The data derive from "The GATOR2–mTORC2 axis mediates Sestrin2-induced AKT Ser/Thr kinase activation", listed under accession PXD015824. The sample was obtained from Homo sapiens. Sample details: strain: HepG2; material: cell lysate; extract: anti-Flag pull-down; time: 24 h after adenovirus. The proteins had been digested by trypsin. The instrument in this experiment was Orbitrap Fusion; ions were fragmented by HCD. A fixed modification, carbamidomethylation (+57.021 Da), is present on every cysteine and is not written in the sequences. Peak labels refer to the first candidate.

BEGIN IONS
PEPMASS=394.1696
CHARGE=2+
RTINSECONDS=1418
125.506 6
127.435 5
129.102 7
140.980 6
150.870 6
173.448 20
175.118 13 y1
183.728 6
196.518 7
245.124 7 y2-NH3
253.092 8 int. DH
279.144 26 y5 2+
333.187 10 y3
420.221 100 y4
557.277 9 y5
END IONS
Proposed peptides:
1) DDHSASR (confident)
Calculated mass: 786.3256 Da
Bonds covered: 4 of 6
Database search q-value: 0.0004
From protein: Periphilin-1 (PPHLN1, Q8NEY8)
Residues the ladder does not order: A5-S6